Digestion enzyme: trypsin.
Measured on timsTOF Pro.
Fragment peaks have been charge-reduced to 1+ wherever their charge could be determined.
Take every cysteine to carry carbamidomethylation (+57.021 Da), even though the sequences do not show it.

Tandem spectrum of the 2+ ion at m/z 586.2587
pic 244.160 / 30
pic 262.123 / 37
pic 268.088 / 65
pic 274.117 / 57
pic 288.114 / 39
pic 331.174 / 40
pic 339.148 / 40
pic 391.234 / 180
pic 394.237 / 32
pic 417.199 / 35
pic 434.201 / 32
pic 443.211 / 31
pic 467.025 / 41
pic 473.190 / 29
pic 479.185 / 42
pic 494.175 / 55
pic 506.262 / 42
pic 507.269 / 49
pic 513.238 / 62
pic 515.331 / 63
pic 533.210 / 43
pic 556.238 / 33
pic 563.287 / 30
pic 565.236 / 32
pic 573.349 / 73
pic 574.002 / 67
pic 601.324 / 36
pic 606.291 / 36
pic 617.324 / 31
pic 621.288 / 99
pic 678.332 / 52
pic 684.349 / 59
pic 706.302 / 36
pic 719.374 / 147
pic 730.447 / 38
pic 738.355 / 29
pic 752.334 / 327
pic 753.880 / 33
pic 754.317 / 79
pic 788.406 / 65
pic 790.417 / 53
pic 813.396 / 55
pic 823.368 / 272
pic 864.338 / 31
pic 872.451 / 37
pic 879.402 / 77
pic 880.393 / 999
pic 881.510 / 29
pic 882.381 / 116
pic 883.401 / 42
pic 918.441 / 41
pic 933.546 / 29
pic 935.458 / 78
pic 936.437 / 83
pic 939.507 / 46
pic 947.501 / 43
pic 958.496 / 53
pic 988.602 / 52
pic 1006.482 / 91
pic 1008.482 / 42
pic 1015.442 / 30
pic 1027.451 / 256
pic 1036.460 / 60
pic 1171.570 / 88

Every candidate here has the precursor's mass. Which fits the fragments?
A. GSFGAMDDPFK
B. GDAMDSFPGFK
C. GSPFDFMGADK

A. Looking at matched b and y ions, we get 7 for A, 0 for B and 1 for C.

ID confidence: confident, 99%
Labelled peaks: 274.117 is b3-H2O, 391.234 is y3, 506.262 is y4, 533.210 is b6-H2O, 621.288 is y5, 752.334 is y6, 823.368 is y7, 880.393 is y8, 1027.451 is y9